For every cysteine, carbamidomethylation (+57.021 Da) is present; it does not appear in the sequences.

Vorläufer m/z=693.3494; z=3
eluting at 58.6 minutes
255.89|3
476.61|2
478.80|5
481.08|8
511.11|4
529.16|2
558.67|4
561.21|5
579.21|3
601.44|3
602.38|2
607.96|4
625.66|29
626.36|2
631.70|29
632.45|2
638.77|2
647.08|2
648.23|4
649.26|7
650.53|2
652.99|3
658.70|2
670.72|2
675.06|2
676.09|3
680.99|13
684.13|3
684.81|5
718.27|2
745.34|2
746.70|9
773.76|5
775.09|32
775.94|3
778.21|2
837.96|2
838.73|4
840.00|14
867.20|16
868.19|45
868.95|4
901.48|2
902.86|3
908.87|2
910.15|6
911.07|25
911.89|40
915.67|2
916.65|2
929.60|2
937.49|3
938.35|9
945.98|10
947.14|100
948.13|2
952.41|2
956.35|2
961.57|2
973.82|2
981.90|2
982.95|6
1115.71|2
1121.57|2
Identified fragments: y13^2+ (746.70) | y14^2+ (775.09) | y15^2+ (840.00) | y16^2+ (868.19) | y17^2+ (911.89) | y18^2+ (947.14) | y19^2+ (982.95) | b6 (529.16) | y18-H2O^2+ (938.35)
Suggested sequence: LAASGEGGLQELSGHFENQK(+6), 99%
PTMs: a heavy SILAC label on K20
Molecular formula: C82[13C]6H138N26O32
Calculated mass: 2077.0172 Da
Precursor error: +4.4 ppm
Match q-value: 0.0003
Observed mass: 2077.026 Da
Order not fixed by the main ion series: G8-K20

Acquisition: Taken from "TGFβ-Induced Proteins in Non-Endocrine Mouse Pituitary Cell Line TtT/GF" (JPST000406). This sample is of Mus musculus origin. Sample details: strain: TtT/GF; material: cultured cells; silac mix: vehicle (light) and SB431542 TGFβ receptor I inhibitor (heavy); fraction: fraction 5. Proteins were proteolysed with trypsin. The peptides were measured on LTQ Orbitrap. The fragment scans are low resolution (about ±0.5 m/z).